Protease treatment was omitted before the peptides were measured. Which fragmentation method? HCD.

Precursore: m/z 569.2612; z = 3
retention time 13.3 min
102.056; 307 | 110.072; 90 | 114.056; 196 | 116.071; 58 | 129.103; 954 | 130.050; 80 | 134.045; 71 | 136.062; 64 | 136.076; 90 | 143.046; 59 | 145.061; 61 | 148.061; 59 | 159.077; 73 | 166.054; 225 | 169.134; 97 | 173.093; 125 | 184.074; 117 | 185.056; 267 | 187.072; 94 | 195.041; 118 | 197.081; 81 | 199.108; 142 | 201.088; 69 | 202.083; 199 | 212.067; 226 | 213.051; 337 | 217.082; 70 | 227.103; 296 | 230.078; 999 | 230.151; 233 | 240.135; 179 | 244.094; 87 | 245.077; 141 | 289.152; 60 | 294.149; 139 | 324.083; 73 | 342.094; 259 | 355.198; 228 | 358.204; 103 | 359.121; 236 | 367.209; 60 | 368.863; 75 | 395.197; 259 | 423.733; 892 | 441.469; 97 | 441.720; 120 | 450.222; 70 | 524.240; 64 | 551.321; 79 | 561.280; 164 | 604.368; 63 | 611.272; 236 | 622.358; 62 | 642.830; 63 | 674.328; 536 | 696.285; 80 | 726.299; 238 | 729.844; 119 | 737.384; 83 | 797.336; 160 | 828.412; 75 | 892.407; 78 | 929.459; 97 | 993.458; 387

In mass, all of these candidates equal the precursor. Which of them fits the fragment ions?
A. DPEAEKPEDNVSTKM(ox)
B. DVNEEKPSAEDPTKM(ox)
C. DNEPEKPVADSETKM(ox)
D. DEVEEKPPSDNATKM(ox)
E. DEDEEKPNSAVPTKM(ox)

Answer: C
b and y ions that find a matching peak: 3 for A, 3 for B, 12 for C, 4 for D and 4 for E.

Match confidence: 99%
Peak identities:
  102.056 immonium E
  159.077 int. AD-CO
  166.054 y1
  187.072 int. AD
  199.108 int. EP-CO
  202.083 a2
  212.067 b2-H2O
  213.051 b2-NH3
  217.082 int. SE
  227.103 int. EP
  230.078 b2
  230.151 y2-CH4SO
  244.094 int. NE
  294.149 y2
  342.094 b3-NH3
  355.198 int. PEK
  359.121 b3
  395.197 y3
  524.240 y4
  551.321 int. PEKPV
  561.280 y10++
  611.272 y5
  622.358 int. PEKPVA
  674.328 y12++
  696.285 b6-NH3
  726.299 y6
  729.844 y13-H2O++
  797.336 y7
  892.407 b8-NH3
  929.459 y9-CH4SO
  993.458 y9